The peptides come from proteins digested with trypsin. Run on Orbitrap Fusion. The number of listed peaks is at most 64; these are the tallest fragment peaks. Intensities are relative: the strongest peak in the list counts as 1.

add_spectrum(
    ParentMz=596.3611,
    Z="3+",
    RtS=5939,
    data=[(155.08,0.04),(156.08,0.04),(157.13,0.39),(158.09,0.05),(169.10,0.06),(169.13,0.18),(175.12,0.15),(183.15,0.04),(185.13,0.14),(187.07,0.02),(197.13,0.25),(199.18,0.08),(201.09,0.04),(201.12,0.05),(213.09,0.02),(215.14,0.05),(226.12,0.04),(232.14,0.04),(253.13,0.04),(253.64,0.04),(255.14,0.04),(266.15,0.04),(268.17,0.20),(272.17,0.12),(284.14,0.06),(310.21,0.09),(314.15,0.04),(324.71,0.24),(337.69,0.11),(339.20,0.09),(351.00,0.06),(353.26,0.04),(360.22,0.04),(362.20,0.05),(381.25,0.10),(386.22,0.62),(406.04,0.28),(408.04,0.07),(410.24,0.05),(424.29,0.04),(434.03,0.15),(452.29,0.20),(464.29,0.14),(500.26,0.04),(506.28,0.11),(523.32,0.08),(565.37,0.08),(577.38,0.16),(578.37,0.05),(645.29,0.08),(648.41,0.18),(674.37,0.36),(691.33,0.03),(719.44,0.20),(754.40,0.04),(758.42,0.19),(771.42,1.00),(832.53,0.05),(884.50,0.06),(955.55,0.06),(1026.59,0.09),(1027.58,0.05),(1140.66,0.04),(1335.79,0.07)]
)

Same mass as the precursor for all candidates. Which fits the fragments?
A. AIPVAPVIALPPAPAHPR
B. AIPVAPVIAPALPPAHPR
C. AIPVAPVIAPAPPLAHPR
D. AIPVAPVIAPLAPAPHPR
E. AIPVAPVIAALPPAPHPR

E

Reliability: very high
Explained peaks:
157.13	a(2)
158.09	y(1)-NH3
169.10	int(AP)
169.13	int(PV-CO)
175.12	y(1)
185.13	b(2)
197.13	int(PV)
253.64	y(4)++
255.14	y(2)-NH3
266.15	int(PPA)
268.17	int(PVA)
272.17	y(2)
310.21	int(IPV)
337.69	y(6)++
353.26	a(4)
381.25	b(4)
386.22	y(7)++
424.29	a(5)
452.29	b(5)
464.29	int(PVAPV)
500.26	int(PPAPH)
506.28	y(4)
565.37	int(PVIAAL)
648.41	b(7)
674.37	y(6)
754.40	y(7)-NH3
771.42	y(7)
832.53	b(9)
884.50	y(8)
955.55	y(9)
1026.59	y(10)
1335.79	y(13)